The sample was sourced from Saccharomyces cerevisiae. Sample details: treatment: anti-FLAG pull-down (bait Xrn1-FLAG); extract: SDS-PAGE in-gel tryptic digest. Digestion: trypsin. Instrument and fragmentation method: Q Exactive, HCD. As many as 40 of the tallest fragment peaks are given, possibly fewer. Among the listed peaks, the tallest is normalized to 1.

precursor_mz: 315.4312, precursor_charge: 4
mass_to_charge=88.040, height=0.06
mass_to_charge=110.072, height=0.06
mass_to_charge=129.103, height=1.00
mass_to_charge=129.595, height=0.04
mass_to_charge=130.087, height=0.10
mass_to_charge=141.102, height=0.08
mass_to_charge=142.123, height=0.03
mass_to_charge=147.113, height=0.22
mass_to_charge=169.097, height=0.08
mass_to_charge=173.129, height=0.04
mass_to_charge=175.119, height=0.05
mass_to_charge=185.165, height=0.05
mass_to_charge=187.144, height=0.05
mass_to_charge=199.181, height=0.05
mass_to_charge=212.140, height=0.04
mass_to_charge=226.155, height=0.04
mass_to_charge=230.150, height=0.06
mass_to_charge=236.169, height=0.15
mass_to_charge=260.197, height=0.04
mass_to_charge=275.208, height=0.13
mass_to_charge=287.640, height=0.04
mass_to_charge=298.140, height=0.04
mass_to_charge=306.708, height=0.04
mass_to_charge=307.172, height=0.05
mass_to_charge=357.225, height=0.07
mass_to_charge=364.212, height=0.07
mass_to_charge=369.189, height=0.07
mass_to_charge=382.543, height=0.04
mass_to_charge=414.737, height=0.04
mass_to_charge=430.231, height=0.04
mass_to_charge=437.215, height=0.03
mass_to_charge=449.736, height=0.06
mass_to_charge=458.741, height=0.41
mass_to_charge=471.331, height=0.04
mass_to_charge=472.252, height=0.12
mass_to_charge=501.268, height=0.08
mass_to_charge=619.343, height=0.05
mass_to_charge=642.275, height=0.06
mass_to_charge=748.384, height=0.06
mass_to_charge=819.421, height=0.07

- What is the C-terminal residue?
  K, lysine.

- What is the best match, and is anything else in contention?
  ITKPAETQDKK (prob. 99%)

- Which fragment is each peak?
  y(1) = 147.113, y(2) = 275.208, y(5) = 619.343, y(6) = 748.384, y(7) = 819.421, y(8)(2+) = 458.741, y(10)(3+) = 382.543, y(1)-H2O = 129.103, y(1)-NH3 = 130.087, y(2)-NH3(2+) = 129.595, y(4)-NH3 = 501.268, y(8)-H2O(2+) = 449.736, a(2) = 187.144, int PAE = 298.140, int PAETQD = 642.275, imm. D = 88.040